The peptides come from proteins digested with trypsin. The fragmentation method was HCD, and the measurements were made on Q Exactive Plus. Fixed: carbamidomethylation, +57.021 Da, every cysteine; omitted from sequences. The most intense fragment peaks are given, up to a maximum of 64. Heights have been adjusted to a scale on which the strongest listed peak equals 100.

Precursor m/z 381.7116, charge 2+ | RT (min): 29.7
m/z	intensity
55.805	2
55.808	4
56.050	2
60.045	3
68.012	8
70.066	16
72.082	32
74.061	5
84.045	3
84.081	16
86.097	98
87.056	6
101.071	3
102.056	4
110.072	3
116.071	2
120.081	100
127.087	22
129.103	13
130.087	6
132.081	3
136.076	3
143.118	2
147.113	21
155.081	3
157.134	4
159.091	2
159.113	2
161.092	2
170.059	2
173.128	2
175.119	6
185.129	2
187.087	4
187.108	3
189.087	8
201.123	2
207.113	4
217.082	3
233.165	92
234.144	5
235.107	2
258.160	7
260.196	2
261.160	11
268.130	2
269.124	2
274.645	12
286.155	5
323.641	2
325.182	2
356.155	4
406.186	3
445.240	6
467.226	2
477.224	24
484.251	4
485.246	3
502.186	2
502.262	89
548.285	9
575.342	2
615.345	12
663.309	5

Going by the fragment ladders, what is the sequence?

Precursor at m/z 381.7116 and 2+, hence neutral mass 761.409 Da.

y series, read from the C-terminus, starting from water plus a proton (19.018):
y1 147.113: +128.095 = K
y2 234.144: +87.031 = S
y4 445.240: +211.096 = a gap (could be N + P, in either order)
y5 502.262: +57.022 = G
y6 615.345: +113.083 = L/I
Last y ion to whole peptide (MH+): 147.07 = F

Putting the steps together: FLG[211.096 Da]SK. This is not a full sequence. L = Leu or Ile.

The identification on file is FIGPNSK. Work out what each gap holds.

211.096: PN, 211.096 by calculation
The whole peptide comes to 761.407 Da, against 761.409 measured.

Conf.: high
Peak annotations: [(60.045, "imm S"), (70.066, "imm P"), (84.081, "imm K-NH3"), (86.097, "imm L/I"), (87.056, "imm N"), (120.081, "imm F"), (127.087, "internal GP-CO"), (129.103, "y(1)-H2O"), (130.087, "y(1)-NH3"), (147.113, "y(1)"), (155.081, "internal GP"), (233.165, "a(2)"), (234.144, "y(2)"), (261.160, "b(2)"), (269.124, "internal GPN"), (356.155, "internal GPNS"), (445.240, "y(4)"), (484.251, "y(5)-H2O"), (502.262, "y(5)"), (615.345, "y(6)")]